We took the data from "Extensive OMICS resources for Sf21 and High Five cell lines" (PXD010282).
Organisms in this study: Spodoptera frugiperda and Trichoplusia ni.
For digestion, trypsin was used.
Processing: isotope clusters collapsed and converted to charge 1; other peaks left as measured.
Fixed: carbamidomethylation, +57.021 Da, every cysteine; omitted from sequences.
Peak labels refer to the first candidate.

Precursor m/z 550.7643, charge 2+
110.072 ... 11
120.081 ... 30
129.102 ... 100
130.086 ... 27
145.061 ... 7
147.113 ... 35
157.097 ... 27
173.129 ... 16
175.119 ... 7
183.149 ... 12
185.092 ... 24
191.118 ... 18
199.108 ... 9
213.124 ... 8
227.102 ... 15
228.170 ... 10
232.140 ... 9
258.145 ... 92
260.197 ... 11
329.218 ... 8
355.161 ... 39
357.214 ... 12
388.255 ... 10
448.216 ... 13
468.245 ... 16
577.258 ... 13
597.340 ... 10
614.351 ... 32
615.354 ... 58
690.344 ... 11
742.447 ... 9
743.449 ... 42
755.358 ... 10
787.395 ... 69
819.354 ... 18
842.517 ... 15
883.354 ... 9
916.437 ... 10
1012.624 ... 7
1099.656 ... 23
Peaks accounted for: a2 at 157.097, y1 at 175.119, b2 at 185.092, y2 at 232.140, y4 at 448.216, y5 at 577.258, y6 at 690.344, y7 at 787.395, y8 at 916.437
Possible peptides:
#1 SPEPLESEGR: 0.99
Calculated mass: 1099.5146 Da | Backbone bonds with an ion: 7 of 9 | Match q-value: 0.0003 | Measured neutral mass: 1099.514 Da | Residues the ladder does not order: S1-P2, S7-E8